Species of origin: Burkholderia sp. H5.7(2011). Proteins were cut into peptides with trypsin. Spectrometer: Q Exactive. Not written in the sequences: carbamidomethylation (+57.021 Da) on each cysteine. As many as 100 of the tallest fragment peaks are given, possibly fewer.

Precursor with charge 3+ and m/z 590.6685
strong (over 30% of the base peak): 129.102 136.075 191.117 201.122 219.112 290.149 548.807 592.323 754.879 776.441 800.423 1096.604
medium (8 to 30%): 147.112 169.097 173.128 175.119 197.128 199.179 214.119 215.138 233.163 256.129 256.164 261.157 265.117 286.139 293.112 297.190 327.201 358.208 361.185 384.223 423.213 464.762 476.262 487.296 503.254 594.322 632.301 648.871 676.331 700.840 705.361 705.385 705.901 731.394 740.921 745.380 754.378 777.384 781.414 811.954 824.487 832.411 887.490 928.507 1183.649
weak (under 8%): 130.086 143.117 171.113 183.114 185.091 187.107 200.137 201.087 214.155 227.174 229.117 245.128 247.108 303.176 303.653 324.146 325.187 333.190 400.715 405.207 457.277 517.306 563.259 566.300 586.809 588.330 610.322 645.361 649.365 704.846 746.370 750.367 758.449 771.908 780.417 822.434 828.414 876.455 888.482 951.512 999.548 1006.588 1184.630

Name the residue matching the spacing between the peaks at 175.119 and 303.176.
That is a gap of 128.057, so it matches glutamine (Q) (residue mass 128.059).

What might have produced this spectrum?
FAAAILSPAKPTDALQR
Conf.: confident, 99%

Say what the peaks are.
int. PA 169.097, int. LS-CO 173.128, y_1+ 175.119, int. LS-H2O 183.114, int. SP 185.091, a_2+ 191.117, int. IL-CO 199.179, int. AK 200.137, int. LS 201.122, int. AAA 214.119, b_2+ 219.112, int. IL 227.174, int. SPA 256.129, int. AAI 256.164, b_3+ 290.149, int. PAK 297.190, y_2+ 303.176, int. KPT 327.201, a_4+ 333.190, b_4+ 361.185, int. SPAK 384.223, y_7++ 400.715, y_8++ 464.762, y_4+ 487.296, y_10++ 548.807, y_11++ 592.323, y_12++ 648.871, y_14++ 740.921, y_15++ 776.441, y_7+ 800.423, y_16++ 811.954, y_8+ 928.507, y_9+ 999.548, y_10+ 1096.604, y_11+ 1183.649